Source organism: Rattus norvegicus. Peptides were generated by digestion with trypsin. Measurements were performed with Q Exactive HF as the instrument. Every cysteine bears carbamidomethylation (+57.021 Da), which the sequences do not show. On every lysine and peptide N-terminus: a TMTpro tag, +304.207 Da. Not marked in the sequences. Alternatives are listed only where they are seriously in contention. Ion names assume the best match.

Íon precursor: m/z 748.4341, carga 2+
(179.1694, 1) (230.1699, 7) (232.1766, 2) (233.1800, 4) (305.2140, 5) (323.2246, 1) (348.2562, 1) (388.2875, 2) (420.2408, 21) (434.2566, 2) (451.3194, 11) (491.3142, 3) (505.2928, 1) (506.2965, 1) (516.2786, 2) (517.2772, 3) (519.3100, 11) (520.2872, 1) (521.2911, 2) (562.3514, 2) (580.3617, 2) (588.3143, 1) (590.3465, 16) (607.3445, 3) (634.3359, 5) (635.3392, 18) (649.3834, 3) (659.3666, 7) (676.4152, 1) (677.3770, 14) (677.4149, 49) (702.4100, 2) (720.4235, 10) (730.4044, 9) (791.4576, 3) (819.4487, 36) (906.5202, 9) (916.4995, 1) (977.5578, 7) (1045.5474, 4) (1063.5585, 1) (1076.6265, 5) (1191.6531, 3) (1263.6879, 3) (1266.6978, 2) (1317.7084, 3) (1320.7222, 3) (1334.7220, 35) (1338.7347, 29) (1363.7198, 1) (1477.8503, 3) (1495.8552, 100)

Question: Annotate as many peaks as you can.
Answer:
451.3194,y1 +K
580.3617,y2 +E
677.4149,y3 +P
906.5202,y6 +SAA
977.5578,y7 +A
1076.6265,y8 +V
420.2408,b1 +D
519.3100,b2 +V
590.3465,b3 +A
677.3770,b4 +S
819.4487,b6 +AA
916.4995,b7 +P
1045.5474,b8 +E
659.3666,b4-H2O
730.4044,b5-H2O
491.3142,a2
562.3514,a3
649.3834,a4
791.4576,a6
1495.8552,precursor
305.2140,intact tag

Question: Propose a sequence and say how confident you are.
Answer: DVASAAPEK
Assignment confidence: secure, 99%

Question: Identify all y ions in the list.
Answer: y1, y2, y3, y6, y7 and y8.

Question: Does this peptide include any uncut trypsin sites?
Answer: No.

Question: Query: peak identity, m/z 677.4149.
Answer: The signal at m/z 677.4149 is annotated y3: the last 3 residues (PEK), charge 1+.